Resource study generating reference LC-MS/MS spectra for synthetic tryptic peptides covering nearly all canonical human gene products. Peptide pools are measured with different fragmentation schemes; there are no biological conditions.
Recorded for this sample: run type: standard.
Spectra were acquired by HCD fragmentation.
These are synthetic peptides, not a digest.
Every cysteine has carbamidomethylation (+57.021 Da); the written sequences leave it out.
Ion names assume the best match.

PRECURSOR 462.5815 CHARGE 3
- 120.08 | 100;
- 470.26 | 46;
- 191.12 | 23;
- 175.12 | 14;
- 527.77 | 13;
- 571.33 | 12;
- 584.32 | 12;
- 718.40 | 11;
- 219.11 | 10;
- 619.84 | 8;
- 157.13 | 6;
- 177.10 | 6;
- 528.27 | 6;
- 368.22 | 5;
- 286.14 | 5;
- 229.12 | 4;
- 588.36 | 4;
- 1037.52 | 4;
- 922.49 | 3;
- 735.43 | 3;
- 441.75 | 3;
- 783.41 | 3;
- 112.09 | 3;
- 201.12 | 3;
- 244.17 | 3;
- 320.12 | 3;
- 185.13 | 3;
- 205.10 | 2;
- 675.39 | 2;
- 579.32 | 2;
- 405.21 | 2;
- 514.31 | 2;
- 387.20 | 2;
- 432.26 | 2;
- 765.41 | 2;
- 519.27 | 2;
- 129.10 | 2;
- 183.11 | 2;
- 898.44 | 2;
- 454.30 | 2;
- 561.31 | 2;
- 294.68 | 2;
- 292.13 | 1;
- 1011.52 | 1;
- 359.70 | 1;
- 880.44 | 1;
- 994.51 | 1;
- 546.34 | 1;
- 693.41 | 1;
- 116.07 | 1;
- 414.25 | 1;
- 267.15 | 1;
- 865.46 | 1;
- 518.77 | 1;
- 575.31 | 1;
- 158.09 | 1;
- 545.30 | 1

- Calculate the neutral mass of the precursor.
  (m/z − 1.00728) × 3 = 1384.723 Da.

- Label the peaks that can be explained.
  120.08 F immonium
470.26 y8++
191.12 a2+
175.12 y1+
527.77 y9++
571.33 y5-NH3+
584.32 y10++
718.40 y6-NH3+
219.11 b2+
619.84 y11++
157.13 internal AL-CO
177.10 internal GF-CO
368.22 y6++
286.14 internal LDG
229.12 internal LD
588.36 y5+
922.49 y8-NH3+
735.43 y6+
441.75 y7++
112.09 R-NH3 immonium
201.12 internal SL
320.12 internal DGF
185.13 internal AL
205.10 internal GF
405.21 internal FGSL
514.31 y4-NH3+
519.27 y9-NH3++
183.11 internal SL-H2O
294.68 y5++
292.13 internal FGS
359.70 y6-NH3++
414.25 internal GSLR
865.46 y7-NH3+
518.77 y9-H2O++
575.31 y10-H2O++
158.09 y1-NH3+

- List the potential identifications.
  #1 FALDGFFGSLRR	firm

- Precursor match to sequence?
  -1.8 ppm, based on a calculated m/z of 462.5823.

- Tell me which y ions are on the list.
  y1, y5, y6, y7, y8, y9, y10 and y11.

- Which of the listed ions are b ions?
  b2.

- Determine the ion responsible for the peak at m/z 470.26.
  That's y8++ at m/z 470.26, in other words the last 8 residues (GFFGSLRR), charge 2+.